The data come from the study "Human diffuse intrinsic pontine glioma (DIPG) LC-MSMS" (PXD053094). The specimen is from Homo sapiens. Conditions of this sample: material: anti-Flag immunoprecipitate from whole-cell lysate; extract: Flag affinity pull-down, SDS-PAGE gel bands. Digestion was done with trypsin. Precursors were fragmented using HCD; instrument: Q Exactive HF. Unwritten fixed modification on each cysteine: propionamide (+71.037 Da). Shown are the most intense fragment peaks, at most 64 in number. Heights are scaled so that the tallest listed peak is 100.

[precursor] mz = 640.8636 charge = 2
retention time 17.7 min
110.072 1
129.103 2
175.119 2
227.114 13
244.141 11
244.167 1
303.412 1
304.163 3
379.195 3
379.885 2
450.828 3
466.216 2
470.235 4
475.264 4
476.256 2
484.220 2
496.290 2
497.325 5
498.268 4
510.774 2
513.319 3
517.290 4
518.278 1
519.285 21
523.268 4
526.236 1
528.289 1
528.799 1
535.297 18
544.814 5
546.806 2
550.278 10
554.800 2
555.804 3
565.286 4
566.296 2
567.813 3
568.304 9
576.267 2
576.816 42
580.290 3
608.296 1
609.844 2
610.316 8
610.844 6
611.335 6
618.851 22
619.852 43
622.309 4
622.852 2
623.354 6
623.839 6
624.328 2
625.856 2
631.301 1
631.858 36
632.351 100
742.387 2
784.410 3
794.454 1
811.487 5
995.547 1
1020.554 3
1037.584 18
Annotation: 244.167 is y2 +PK | 497.325 is y4 +PR | 811.487 is y7 +TGR | 1037.584 is y9 +PE | 244.141 is b2 +SR | 470.235 is b4 +PE | 784.410 is b7 +TGR | 519.285 is b9²⁺ +PR | 567.813 is b10²⁺ +P | 129.103 is y1-H2O | 794.454 is y7-NH3 | 1020.554 is y9-NH3 | 227.114 is b2-NH3 | 510.774 is b9-NH3²⁺ | 631.858 is precursor-H2O²⁺ | 632.351 is precursor-NH3²⁺
Possible peptides:
#1 SRPETGRPRPK [0.98]
PTMs: none
Intensity explained: 46%
Bonds covered: 5 of 10
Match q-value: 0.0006
Observed mass: 1279.713 Da
Order taken from the database: S1-R2, P3-E4, T5-R7, P8-R9